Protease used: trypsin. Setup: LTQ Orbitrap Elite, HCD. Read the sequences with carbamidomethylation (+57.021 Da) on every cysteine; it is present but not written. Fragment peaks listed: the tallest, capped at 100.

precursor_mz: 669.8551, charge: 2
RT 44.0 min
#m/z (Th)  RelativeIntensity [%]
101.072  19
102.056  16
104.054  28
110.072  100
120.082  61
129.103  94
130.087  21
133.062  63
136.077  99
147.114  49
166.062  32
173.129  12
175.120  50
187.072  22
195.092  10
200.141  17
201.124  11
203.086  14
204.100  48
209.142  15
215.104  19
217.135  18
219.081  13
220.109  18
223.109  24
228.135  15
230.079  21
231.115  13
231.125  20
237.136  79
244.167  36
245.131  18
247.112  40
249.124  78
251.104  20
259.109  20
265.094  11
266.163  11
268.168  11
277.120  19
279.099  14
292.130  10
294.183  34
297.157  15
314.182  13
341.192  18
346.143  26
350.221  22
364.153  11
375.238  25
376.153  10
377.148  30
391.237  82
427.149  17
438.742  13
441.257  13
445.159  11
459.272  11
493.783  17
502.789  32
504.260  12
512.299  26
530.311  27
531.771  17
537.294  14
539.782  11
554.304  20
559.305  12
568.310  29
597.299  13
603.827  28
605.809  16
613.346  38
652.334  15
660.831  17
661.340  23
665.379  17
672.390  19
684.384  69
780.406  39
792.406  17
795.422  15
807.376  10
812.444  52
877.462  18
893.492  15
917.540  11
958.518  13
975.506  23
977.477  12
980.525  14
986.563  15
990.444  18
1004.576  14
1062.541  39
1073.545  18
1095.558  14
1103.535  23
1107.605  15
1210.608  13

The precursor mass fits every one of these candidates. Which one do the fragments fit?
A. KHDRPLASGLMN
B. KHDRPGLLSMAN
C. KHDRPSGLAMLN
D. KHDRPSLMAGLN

B, namely KHDRPGLLSMAN.

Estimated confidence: 99%
Fragment annotation:
133.062 → y1
204.100 → y2
958.518 → y9
1073.545 → y10
1210.608 → y11
605.809 → y11^2
266.163 → b2
537.294 → b4
917.540 → b8
459.272 → b8^2
1004.576 → b9
502.789 → b9^2
568.310 → b10^2
603.827 → b11^2
187.072 → y2-NH3
597.299 → y11-NH3^2
986.563 → b9-H2O
493.783 → b9-H2O^2
559.305 → b10-H2O^2
661.340 → parent-NH3^2
268.168 → int(PGL)
104.054 → imm M
110.072 → imm H